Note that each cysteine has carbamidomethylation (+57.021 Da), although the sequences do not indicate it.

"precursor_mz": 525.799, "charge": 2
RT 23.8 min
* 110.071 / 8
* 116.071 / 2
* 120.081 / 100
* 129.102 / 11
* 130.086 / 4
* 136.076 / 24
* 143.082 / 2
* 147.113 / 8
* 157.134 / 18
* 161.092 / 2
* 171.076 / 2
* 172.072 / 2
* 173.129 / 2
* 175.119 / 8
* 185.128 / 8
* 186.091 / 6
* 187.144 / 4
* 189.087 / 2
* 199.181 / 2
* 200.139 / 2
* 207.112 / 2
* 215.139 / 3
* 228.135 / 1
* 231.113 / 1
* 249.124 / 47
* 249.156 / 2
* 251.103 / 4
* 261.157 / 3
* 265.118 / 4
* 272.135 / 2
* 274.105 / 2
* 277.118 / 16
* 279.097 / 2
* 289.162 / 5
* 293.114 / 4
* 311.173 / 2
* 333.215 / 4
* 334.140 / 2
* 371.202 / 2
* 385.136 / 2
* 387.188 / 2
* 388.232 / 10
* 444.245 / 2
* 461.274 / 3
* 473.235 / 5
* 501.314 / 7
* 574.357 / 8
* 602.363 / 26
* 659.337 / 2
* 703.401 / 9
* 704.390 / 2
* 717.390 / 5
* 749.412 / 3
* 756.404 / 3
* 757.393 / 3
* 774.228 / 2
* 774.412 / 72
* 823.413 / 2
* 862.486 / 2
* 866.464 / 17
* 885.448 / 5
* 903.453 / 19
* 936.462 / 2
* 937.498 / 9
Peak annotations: y(1) 147.113; y(3) 333.215; y(4) 461.274; y(5) 574.357; y(6) 703.401; y(7) 866.464; y(8) 937.498; b(2) 185.128; y(1)-H2O 129.102; y(1)-NH3 130.086; y(4)-NH3 444.245; a(2) 157.134; imm. Y 136.076
Candidates, best first:
1. LAYEIQSVK (prob. 99%)
PTMs: none
Theoretical neutral mass: 1049.5757 Da
Intensity explained: 23%
Order not fixed by the main ion series: S7-V8
Looks chimeric with: FEGDTLVNR, 2+, precursor 525.77. Ions: y(1) 175.119; b(2) 277.118; y(2) 289.162; b(3) 334.140; y(3) 388.232; y(4) 501.314; y(5) 602.363; y(6) 717.390; y(7) 774.412; y(8) 903.453

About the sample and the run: Conditions of this sample: organism: Plasmodium falciparum; strain: NF54; extract: streptavidin pull-down of biotinylated proteins; method: nanoLC-MS/MS Orbitrap Exploris 480 DDA positive mode. Proteins were cut into peptides with trypsin. Fragmented using HCD.